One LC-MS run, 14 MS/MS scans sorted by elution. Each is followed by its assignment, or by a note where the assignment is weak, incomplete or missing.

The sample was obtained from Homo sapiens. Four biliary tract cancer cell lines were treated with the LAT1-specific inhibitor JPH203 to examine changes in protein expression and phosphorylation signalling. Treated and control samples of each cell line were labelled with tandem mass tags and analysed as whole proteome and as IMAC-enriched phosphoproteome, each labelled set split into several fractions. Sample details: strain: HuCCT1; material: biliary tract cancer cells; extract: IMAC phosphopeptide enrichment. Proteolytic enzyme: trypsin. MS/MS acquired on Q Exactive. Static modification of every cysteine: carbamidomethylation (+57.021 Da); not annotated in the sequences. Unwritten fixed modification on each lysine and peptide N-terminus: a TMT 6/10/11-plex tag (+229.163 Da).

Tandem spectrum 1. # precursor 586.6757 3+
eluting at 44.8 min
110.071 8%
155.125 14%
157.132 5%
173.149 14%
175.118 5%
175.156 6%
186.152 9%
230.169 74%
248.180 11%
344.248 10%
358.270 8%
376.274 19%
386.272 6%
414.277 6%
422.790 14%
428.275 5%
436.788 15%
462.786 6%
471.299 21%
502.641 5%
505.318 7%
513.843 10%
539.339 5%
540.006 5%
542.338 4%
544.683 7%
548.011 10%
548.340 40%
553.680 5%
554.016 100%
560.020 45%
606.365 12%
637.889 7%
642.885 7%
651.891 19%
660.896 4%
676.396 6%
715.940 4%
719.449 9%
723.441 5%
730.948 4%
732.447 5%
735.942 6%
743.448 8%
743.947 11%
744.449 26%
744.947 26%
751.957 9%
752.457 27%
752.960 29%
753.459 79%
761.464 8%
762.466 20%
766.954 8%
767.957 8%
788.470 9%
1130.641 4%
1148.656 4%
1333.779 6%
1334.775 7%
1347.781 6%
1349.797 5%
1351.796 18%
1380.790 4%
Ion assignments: 230.17: tag ion | 376.27: y1+ | 386.27: b1+ | 428.28: b3-NH3++ | 436.79: b3++ | 471.30: b4-H3PO4++ | 505.32: y2+ | 554.02: precursor-H3PO4+++ | 606.37: y3+ | 637.89: y7-H3PO4++ | 642.89: b7-H3PO4++ | 719.45: y4+ | 788.47: y5-H3PO4+
Peptide candidates:
1. RKES[Phospho]ITEK [99%]
Modifications: phosphorylation on S4
Matched intensity: 32%
Bonds covered: 6 of 7
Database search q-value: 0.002
Source protein: Histone-lysine N-methyltransferase 2A (KMT2A, Q03164)
Measured neutral mass: 1757.005 Da

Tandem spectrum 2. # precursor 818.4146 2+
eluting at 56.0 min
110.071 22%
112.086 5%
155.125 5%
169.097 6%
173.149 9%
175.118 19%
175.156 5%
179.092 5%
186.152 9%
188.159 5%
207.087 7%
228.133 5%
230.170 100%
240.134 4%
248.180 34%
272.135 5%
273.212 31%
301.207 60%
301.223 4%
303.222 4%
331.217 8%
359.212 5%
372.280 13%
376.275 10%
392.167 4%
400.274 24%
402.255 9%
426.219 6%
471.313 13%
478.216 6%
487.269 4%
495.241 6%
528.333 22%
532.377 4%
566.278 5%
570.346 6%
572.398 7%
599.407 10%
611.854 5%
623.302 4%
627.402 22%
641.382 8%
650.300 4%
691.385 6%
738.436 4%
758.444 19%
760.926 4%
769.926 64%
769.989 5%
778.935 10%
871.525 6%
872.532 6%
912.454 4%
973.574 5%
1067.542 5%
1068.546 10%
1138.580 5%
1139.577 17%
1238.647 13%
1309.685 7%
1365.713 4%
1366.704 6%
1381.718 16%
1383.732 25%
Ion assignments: 110.07: H immonium | 112.09: R-NH3 immonium | 175.12: y1+ | 228.13: internal VAG | 230.17: tag ion | 272.14: y2-NH3+ | 273.21: a1+ | 301.21: b1+ | 372.28: a2+ | 400.27: b2+ | 426.22: y3+ | 471.31: b3+ | 495.24: y4-H3PO4+ | 528.33: b4+ | 566.28: y5-H3PO4+ | 599.41: a5+ | 627.40: b5+ | 758.44: b6+ | 871.53: b7+ | 872.53: b7+ isotope | 1067.54: y10-H3PO4+ | 1138.58: y11-H3PO4+
Peptide candidates:
1. AVAGVMITAS[Phospho]HNR [95%]
Modifications: phosphorylation on S10
Matched intensity: 52%
Bonds covered: 9 of 12
Source protein: Glucose 1,6-bisphosphate synthase (PGM2L1, Q6PCE3)
Measured neutral mass: 1634.815 Da

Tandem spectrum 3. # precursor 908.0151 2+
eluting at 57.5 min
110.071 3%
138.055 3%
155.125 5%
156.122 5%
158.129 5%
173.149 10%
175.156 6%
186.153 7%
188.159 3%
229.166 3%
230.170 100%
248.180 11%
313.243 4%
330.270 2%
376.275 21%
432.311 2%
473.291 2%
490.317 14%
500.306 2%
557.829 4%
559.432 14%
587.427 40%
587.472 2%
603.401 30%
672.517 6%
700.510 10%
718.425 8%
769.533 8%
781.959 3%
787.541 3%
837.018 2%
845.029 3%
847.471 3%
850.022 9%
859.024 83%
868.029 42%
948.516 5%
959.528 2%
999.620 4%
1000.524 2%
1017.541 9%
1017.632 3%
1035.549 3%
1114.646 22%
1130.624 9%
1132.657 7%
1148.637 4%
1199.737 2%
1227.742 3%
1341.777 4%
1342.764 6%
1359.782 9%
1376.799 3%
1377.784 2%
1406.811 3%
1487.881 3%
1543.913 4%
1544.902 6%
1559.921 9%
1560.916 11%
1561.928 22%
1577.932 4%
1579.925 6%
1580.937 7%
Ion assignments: 230.17: tag ion | 376.28: y1+ | 473.29: y2-NH3+ | 490.32: y2+ | 557.83: b6-H3PO4++ | 559.43: a1+ | 587.43: b1+ | 603.40: y3+ | 672.52: a2+ | 700.51: b2+ | 718.43: y4+ | 769.53: b3-H3PO4+ | 847.47: y5+ | 859.02: precursor-H3PO4++ | 948.52: y6+ | 999.62: b5-H3PO4+ | 1017.54: y7-H3PO4+ | 1114.65: b6-H3PO4+ | 1130.62: y8-H3PO4+ | 1227.74: b7-H3PO4+ | 1341.78: b8-H3PO4+
Peptide candidates:
1. KIS[Phospho]TEDINK [85%]
2. KIST[Phospho]EDINK [10%]
The doubt is over which residue is modified.
Modifications: phosphorylation on S3
Matched intensity: 61%
Bonds covered: 8 of 8
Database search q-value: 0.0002
Source protein: Cyclin-dependent kinase 16 (CDK16, Q00536)
Measured neutral mass: 1814.016 Da

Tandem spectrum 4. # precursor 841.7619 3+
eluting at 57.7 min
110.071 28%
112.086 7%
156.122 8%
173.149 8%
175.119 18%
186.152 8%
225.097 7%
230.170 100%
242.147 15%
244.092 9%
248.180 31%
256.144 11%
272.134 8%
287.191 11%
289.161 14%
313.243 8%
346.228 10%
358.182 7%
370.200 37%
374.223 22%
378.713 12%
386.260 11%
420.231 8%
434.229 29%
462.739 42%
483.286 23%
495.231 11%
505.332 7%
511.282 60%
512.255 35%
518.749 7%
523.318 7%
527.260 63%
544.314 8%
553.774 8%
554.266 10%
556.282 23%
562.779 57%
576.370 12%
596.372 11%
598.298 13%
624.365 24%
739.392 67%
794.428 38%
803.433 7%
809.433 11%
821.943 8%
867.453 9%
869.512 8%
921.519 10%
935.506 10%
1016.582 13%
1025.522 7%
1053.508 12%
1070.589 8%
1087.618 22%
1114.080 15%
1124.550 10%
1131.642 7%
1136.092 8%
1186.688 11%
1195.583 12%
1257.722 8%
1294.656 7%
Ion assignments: 110.07: H immonium | 112.09: R-NH3 immonium | 175.12: y1+ | 225.10: internal SH | 230.17: tag ion | 244.09: internal DQ | 256.14: b3++ | 272.13: y2-NH3+ | 287.19: b1+ | 289.16: y2+ | 346.23: a2+ | 358.18: y3-H3PO4+ | 370.20: b5++ | 374.22: b2+ | 434.23: b6++ | 462.74: b7++ | 483.29: a3+ | 505.33: internal FK | 511.28: b3+ | 518.75: b8-NH3++ | 527.26: b8++ | 553.77: b9-H2O++ | 554.27: b9-NH3++ | 556.28: y5-H3PO4+ | 562.78: b9++ | 576.37: internal AFK | 596.37: a4+ | 598.30: b10++ | 624.37: b4+ | 739.39: b5+ | 867.45: b6+ | 935.51: b14++ | 1025.52: a8+ | 1053.51: b8+ | 1124.55: b9+ | 1131.64: y8-H3PO4+ | 1195.58: b10+ | 1294.66: b11+
Peptide candidates:
1. GSHLDQGEAAVAFKPTS[Phospho]NR [95%]
Modifications: phosphorylation on S17
Matched intensity: 71%
Bonds covered: 14 of 18
Source protein: Epidermal growth factor receptor kinase substrate 8 (EPS8, Q12929)
Measured neutral mass: 2522.264 Da

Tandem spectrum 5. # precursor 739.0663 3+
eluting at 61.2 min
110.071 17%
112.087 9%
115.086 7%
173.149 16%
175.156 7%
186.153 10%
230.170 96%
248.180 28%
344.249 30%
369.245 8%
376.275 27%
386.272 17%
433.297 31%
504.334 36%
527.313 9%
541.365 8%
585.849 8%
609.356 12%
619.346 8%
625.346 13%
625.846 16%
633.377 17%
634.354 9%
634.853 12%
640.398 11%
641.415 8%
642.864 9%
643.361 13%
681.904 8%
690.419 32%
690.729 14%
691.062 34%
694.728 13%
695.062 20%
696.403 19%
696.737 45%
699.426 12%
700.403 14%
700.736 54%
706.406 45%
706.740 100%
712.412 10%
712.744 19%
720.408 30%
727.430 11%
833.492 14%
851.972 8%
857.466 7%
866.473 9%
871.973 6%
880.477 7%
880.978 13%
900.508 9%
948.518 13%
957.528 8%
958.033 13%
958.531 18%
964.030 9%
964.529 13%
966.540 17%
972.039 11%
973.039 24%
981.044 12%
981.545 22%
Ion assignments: 112.09: R-NH3 immonium | 230.17: tag ion | 376.28: y1+ | 386.27: b1+ | 433.30: y2+ | 504.33: y3+ | 527.31: b3-NH3+ | 609.36: y9++ | 633.38: y4+ | 640.40: b4-NH3+ | 642.86: b10-H3PO4++ | 643.36: b10-H3PO4++ isotope | 706.41: precursor-H3PO4+++ | 706.74: precursor-H3PO4+++ isotope | 720.41: y5+ | 727.43: b5-NH3+ | 833.49: y6+ | 866.47: y15-H3PO4++ | 900.51: b7-H3PO4+ | 948.52: y7+
Peptide candidates:
1. RSALSSS[Phospho]LRDLSEAGK [55%]
2. RSALSS[Phospho]SLRDLSEAGK [30%]
3. RSALS[Phospho]SSLRDLSEAGK [10%]
The doubt is over which residue is modified.
Source protein: IQ motif and SEC7 domain-containing protein 1 (IQSEC1, Q6DN90)
Measured neutral mass: 2214.177 Da

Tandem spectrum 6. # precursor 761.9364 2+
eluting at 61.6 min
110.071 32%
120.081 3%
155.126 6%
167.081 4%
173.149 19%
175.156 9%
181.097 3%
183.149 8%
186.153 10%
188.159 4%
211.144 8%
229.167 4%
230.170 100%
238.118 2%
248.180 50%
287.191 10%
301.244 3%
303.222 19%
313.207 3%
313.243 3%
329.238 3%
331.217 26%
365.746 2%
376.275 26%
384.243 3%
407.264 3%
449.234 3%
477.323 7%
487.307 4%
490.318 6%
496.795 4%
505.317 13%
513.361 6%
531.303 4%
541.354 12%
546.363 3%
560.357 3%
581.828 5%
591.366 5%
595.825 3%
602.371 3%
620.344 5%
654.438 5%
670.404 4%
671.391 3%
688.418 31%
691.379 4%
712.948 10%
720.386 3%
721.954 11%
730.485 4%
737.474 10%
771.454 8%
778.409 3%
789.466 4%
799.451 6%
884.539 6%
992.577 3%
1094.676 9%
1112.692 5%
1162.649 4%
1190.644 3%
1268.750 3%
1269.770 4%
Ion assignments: 230.17: tag ion | 303.22: a1+ | 331.22: b1+ | 376.28: y1+ | 477.32: y2+ | 513.36: a3+ | 541.35: b3+ | 591.37: y3+ | 654.44: b4+ | 670.40: y4-H2O+ | 671.39: y4-NH3+ | 688.42: y4+ | 712.95: precursor-H3PO4++ | 737.47: b5-H3PO4+ | 771.45: y5-H3PO4+ | 884.54: y6-H3PO4+ | 1094.68: y8-H3PO4+
Peptide candidates:
1. TPIIT[Phospho]PNTK [99%]
Modifications: phosphorylation on T5
Matched intensity: 49%
Bonds covered: 7 of 8
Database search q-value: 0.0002
Source protein: Anillin (ANLN, Q9NQW6)
Measured neutral mass: 1521.858 Da

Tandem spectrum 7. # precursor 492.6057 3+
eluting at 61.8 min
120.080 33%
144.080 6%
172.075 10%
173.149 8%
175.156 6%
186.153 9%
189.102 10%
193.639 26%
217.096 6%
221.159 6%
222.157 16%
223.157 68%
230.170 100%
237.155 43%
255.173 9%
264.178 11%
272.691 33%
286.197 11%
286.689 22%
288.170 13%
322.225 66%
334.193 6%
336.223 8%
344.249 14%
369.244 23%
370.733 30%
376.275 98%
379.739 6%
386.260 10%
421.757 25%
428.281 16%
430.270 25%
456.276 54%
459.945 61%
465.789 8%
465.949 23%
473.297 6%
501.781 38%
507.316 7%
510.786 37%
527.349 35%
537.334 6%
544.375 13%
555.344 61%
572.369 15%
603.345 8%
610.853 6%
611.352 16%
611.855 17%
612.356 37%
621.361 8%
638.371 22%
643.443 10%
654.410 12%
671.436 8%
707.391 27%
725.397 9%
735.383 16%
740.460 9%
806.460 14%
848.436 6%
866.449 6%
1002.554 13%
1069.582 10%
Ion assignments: 120.08: F immonium | 193.64: b1++ | 230.17: tag ion | 237.16: b2++ | 286.69: b3++ | 336.22: b4++ | 370.73: b5-H3PO4++ | 376.28: y1+ | 456.28: b2-NH3+ | 459.95: precursor-H3PO4+++ | 473.30: b2+ | 501.78: b7-H3PO4++ | 544.38: a3+ | 555.34: b3-NH3+ | 572.37: b3+ | 638.37: y3+ | 643.44: a4+ | 654.41: b4-NH3+ | 671.44: b4+ | 707.39: y4-H3PO4+ | 740.46: b5-H3PO4+ | 806.46: y5-H3PO4+ | 1002.55: b7-H3PO4+
Peptide candidates:
1. RSVVS[Phospho]FDK [99%]
Modifications: phosphorylation on S5
Matched intensity: 52%
Bonds covered: 6 of 7
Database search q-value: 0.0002
Source protein: Scaffold attachment factor B1 (SAFB, Q15424)
Measured neutral mass: 1474.795 Da

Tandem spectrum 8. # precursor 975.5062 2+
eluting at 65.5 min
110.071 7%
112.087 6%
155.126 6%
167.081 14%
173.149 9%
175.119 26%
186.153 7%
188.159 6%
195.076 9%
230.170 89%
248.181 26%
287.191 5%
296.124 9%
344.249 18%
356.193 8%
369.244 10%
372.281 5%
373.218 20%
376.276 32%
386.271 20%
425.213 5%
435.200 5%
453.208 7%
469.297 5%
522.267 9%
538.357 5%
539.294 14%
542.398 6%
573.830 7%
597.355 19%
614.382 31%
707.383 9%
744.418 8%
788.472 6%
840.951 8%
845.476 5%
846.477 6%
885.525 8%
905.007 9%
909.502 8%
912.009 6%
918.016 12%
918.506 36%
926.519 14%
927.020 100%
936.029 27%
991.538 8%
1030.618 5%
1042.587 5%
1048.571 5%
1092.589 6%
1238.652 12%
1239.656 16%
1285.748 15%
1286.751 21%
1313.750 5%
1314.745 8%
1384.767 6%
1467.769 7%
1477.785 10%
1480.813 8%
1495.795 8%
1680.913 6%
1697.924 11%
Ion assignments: 112.09: R-NH3 immonium | 175.12: y1+ | 230.17: tag ion | 356.19: y3-NH3+ | 373.22: y3+ | 386.27: b1+ | 539.29: y5-H3PO4+ | 597.36: b3-NH3+ | 614.38: b3+ | 707.38: y7-H3PO4+ | 744.42: b4-NH3+ | 845.48: b5-NH3+ | 926.52: precursor-H3PO4++ | 1238.65: y12-H3PO4+ | 1239.66: y12-H3PO4+ isotope | 1285.75: a10+ | 1286.75: a10+ isotope | 1313.75: b10+
Peptide candidates:
1. RIDFTPVSPAPS[Phospho]PTR [90%]
Modifications: phosphorylation on S12
Matched intensity: 39%
Bonds covered: 5 of 14
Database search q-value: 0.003
Source protein: PABIR family member 2 (PABIR2, Q7Z309)
Measured neutral mass: 1948.998 Da

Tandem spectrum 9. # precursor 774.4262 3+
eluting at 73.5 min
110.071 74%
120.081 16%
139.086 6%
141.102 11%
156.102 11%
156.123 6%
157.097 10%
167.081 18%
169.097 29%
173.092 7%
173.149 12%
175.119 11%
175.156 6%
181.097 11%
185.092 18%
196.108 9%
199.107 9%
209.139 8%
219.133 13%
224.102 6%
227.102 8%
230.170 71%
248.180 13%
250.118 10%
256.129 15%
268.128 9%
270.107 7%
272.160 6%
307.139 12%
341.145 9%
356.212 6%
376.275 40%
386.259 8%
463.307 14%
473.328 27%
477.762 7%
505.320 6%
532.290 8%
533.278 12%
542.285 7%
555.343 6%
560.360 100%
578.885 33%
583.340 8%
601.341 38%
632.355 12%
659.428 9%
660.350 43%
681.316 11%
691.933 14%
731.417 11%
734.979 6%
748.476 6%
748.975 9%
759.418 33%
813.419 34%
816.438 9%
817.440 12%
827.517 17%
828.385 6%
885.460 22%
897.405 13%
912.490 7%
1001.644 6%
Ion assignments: 230.17: tag ion | 256.13: internal SPA | 376.28: y1+ | 463.31: y2+ | 505.32: y8-H2O++ | 532.29: b4+ | 560.36: y3+ | 632.36: a5+ | 659.43: y4+ | 660.35: b5+ | 759.42: b6+ | 816.44: b7+ | 827.52: y6+ | 885.46: b8-H3PO4+
Peptide candidates:
1. GGTSQVGS[Phospho]PTLLSPAVPSK [75%]
2. GGTSQVGSPTLLS[Phospho]PAVPSK [10%]
The doubt is over which residue is modified.
Source protein: Structure-specific endonuclease subunit SLX4 (SLX4, Q8IY92)
Measured neutral mass: 2320.257 Da

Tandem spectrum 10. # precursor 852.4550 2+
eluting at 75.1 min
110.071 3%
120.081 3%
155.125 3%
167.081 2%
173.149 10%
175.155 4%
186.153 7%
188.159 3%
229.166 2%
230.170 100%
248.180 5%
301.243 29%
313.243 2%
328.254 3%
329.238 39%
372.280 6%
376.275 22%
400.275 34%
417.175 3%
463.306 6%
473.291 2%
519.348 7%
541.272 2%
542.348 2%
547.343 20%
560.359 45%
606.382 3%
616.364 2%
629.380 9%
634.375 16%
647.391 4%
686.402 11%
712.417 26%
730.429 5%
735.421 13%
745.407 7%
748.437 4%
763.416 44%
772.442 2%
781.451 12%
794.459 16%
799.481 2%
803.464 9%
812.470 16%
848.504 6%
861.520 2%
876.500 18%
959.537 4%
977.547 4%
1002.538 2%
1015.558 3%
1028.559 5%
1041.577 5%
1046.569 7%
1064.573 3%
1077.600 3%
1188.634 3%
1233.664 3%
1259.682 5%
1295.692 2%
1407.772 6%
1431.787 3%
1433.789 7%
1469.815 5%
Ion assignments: 120.08: F immonium | 230.17: tag ion | 301.24: a1+ | 329.24: b1+ | 372.28: a2+ | 376.28: y1+ | 400.28: b2+ | 463.31: y2+ | 519.35: a3+ | 542.35: y3-H2O+ | 547.34: b3+ | 560.36: y3+ | 606.38: a4+ | 616.36: b4-H2O+ | 629.38: y4-H3PO4+ | 634.38: b4+ | 730.43: y5-H3PO4+ | 735.42: a5+ | 745.41: b5-H2O+ | 763.42: b5+ | 803.46: precursor-H3PO4++ | 848.50: a6+ | 876.50: b6+ | 959.54: b7-H2O+ | 977.55: b7+ | 1046.57: b8-H3PO4+
Peptide candidates:
1. VAFSEITS[Phospho]PSK [85%]
2. VAFSEIT[Phospho]SPSK [10%]
The doubt is over which residue is modified.
Modifications: phosphorylation on S8
Matched intensity: 70%
Bonds covered: 10 of 10
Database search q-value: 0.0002
Source protein: Origin recognition complex subunit 1 (ORC1, Q13415)
Measured neutral mass: 1702.895 Da

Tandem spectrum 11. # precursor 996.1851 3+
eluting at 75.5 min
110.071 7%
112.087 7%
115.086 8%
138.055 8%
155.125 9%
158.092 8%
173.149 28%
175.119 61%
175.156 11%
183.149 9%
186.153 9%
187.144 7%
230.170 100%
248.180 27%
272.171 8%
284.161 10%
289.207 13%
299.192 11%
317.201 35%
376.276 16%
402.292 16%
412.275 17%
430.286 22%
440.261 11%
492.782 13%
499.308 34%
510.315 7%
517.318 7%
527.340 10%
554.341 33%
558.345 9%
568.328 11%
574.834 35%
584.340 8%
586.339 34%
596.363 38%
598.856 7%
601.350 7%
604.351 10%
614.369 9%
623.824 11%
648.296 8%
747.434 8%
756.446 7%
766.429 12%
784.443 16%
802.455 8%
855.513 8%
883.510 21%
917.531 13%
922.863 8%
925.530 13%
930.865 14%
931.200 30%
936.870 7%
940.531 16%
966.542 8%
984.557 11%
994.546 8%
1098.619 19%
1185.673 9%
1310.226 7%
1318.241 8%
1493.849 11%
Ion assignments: 112.09: R-NH3 immonium | 158.09: y1-NH3+ | 175.12: y1+ | 230.17: tag ion | 289.21: a1+ | 317.20: b1+ | 402.29: a2+ | 412.28: b2-H2O+ | 430.29: b2+ | 499.31: b3-H2O+ | 510.32: y4-NH3+ | 517.32: b3+ | 527.34: y4+ | 586.34: b4-H2O+ | 596.36: y5-H3PO4+ | 598.86: y9-H3PO4++ | 601.35: internal GAKD | 604.35: b4+ | 784.44: b6-H2O+ | 802.46: b6+ | 883.51: b7-H2O+ | 984.56: b8-H3PO4+
Peptide candidates:
1. SLSSPTVT[Phospho]LSAPLEGAKDS[Phospho]PVRR [80%]
2. SLSSPTVTLS[Phospho]APLEGAKDS[Phospho]PVRR [10%]
3. SLSSPT[Phospho]VTLSAPLEGAKDS[Phospho]PVRR [5%]
The doubt is over which residue is modified.
Source protein: E3 ubiquitin-protein ligase NEDD4-like (NEDD4L, Q96PU5)
Measured neutral mass: 2985.533 Da

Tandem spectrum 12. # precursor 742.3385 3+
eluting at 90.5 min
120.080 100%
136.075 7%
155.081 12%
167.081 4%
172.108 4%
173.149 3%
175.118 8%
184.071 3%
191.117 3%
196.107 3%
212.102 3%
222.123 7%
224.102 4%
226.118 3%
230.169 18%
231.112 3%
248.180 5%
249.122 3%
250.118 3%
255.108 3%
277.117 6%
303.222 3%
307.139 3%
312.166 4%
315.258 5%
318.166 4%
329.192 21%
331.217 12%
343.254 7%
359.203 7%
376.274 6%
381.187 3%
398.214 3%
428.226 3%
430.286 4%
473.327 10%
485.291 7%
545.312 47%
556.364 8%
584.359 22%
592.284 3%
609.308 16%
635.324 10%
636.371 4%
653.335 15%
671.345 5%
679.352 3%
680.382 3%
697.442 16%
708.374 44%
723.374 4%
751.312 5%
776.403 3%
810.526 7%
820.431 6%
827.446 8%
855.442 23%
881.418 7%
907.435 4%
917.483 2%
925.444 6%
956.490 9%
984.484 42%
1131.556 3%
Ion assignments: 120.08: F immonium | 136.08: Y immonium | 155.08: internal PG | 175.12: y1+ | 226.12: internal APG | 230.17: tag ion | 249.12: internal FE-CO | 277.12: internal FE | 312.17: y3-NH3+ | 315.26: a1+ | 329.19: y3+ | 343.25: b1+ | 398.21: y4-H3PO4+ | 430.29: b2+ | 545.31: b3+ | 653.34: y7-H3PO4+ | 680.38: a4+ | 708.37: b4+ | 751.31: y7+ | 827.45: a5+ | 855.44: b5+ | 925.44: y11-H3PO4+ | 956.49: a6+ | 984.48: b6+ | 1131.56: b7+
Peptide candidates:
1. ISDYFEFAGGSAPGTS[Phospho]PGR [90%]
2. ISDYFEFAGGSAPGT[Phospho]SPGR [5%]
The doubt is over which residue is modified.
Modifications: phosphorylation on S16
Matched intensity: 64%
Bonds covered: 10 of 18
Source protein: Serine/threonine-protein kinase tousled-like 2 (TLK2, Q86UE8)
Measured neutral mass: 2223.994 Da

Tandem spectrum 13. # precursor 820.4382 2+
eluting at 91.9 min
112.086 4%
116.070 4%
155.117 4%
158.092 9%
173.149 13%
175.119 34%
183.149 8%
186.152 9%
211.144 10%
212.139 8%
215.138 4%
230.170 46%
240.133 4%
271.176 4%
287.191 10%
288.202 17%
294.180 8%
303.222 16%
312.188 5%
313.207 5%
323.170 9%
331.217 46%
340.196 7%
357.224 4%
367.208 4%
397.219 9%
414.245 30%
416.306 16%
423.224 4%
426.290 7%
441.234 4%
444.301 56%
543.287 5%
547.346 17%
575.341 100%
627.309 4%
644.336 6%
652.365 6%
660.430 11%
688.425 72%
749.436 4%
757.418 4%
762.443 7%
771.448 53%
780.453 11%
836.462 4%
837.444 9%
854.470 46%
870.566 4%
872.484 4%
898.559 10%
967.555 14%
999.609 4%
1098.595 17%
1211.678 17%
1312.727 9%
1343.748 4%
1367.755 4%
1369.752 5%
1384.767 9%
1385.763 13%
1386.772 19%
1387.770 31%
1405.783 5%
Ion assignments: 112.09: R-NH3 immonium | 158.09: y1-NH3+ | 175.12: y1+ | 183.15: internal LP-CO | 211.14: internal LP | 215.14: internal LT | 230.17: tag ion | 271.18: y2-NH3+ | 288.20: y2+ | 303.22: a1+ | 331.22: b1+ | 357.22: y3-H3PO4+ | 414.25: y4-H3PO4+ | 416.31: a2+ | 426.29: b2-H2O+ | 441.23: internal PLTE | 444.30: b2+ | 543.29: y5-H3PO4+ | 547.35: a3+ | 575.34: b3+ | 644.34: y6-H3PO4+ | 660.43: a4+ | 688.43: b4+ | 757.42: y7-H3PO4+ | 771.45: precursor-H3PO4++ | 854.47: y8-H3PO4+ | 870.57: a6+ | 898.56: b6+ | 967.56: y9-H3PO4+ | 999.61: b7+ | 1098.60: y10-H3PO4+ | 1211.68: y11-H3PO4+
Peptide candidates:
1. TLMLPLTEGS[Phospho]LR [99%]
Modifications: phosphorylation on S10
Matched intensity: 74%
Bonds covered: 8 of 11
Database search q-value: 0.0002
Source protein: Mitoguardin 2 (MIGA2, Q7L4E1)
Measured neutral mass: 1638.862 Da

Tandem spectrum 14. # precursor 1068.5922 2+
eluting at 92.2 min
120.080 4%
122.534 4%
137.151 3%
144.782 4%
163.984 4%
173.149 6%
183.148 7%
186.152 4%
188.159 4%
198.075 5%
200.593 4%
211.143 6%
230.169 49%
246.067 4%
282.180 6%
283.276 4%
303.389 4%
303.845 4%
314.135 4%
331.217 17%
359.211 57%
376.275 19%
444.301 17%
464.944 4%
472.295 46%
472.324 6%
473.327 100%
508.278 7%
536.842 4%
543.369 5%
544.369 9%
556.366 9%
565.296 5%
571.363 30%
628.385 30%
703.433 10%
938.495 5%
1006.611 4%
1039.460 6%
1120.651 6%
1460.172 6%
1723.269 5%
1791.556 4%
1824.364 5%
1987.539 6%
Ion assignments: 120.08: F immonium | 183.15: internal PL-CO | 211.14: internal PL | 230.17: tag ion | 282.18: internal PLA | 331.22: a1+ | 359.21: b1+ | 376.28: y1+ | 444.30: a2+ | 472.30: b2+ | 473.33: y2+ | 508.28: internal PPLAE | 543.37: a3+ | 556.37: y3-H3PO4+ | 571.36: b3+ | 628.39: b4+ | 703.43: y4-H3PO4+ | 1006.61: b8+
Peptide candidates:
1. ELVGPPLAETVFT[Phospho]PK [98%]
Modifications: phosphorylation on T13
Matched intensity: 77%
Bonds covered: 7 of 14
Source protein: E3 SUMO-protein ligase RanBP2 (RANBP2, P49792)
Measured neutral mass: 2135.170 Da